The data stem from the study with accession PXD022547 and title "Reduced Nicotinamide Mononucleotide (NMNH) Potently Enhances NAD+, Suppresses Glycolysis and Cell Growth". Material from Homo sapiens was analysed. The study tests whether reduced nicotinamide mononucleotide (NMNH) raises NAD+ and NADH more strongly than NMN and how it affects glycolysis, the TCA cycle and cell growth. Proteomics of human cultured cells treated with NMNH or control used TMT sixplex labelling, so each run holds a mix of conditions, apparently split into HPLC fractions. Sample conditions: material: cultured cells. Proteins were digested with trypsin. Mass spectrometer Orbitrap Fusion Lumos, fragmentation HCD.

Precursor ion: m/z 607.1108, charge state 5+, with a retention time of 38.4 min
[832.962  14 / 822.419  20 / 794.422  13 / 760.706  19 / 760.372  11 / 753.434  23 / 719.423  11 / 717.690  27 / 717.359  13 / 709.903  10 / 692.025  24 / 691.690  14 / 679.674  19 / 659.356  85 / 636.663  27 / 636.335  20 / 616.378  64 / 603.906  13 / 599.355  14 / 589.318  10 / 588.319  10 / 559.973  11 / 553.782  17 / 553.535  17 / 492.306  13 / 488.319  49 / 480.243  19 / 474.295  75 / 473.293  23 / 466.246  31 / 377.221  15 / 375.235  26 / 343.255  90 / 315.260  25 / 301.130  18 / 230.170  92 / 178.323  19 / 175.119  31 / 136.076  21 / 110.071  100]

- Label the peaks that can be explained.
  110.071 = immonium H, 136.076 = immonium Y, 175.119 = y1, 230.170 = whole tag, 301.130 = int(YH), 375.235 = y3, 377.221 = y6^2+, 473.293 = int(DK(+229.16)), 480.243 = b6^2+, 488.319 = y4, 553.782 = b7^2+, 559.973 = b10^3+, 588.319 = int(DK(+229.16)D), 599.355 = y5-NH3, 616.378 = y5, 636.335 = b12^3+, 636.663 = b12^3+ isotope, 659.356 = b4, 691.690 = y15^3+, 692.025 = y15^3+ isotope, 717.359 = b14^3+, 717.690 = b14^3+ isotope, 753.434 = y6, 760.372 = b15^3+, 760.706 = b15^3+ isotope, 794.422 = a5, 822.419 = b5

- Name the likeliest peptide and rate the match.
  ADK(+229.16)DYHFK(+229.16)VDNDENEHQLSLR
Chance of being right: 0.99

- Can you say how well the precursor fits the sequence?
  That is an error of -0.8 ppm, since the calculated m/z is 607.1113.

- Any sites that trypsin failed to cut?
  Yes: after K3 and K8 (2 in all).

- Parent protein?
  Nucleophosmin (NPM1, P06748), residues 25 to 45.

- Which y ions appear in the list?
  y1, y3, y4, y5, y6 and y15.